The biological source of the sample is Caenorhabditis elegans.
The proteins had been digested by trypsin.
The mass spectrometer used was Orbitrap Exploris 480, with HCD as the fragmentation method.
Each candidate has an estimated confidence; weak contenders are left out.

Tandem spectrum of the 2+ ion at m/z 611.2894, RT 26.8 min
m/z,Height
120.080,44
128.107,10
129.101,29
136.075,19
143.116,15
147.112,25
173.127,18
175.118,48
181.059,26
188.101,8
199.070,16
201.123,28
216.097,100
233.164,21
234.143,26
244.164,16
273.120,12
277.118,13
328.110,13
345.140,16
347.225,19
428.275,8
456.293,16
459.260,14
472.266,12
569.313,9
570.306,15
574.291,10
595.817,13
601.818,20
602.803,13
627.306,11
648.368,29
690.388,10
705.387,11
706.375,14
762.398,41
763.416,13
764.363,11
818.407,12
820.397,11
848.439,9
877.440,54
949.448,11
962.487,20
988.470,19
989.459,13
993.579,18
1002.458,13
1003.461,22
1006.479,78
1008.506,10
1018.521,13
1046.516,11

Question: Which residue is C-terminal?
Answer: Lysine, written K.

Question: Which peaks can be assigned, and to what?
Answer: 147.112 y1+ | 234.143 y2+ | 347.225 y3+ | 648.368 y6+ | 705.387 y7+ | 762.398 y8+ | 877.440 y9+ | 1006.479 y10+ | 216.097 b2+ | 345.140 b3+ | 129.101 y1-H2O+ | 988.470 y10-H2O+ | 989.459 y10-NH3+ | 199.070 b2-NH3+ | 328.110 b3-NH3+ | 188.101 a2+ | 173.127 internal LS-CO | 201.123 internal LS | 120.080 imm. F

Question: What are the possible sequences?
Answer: SQEDGGPGFLSK
Probability correct: 99%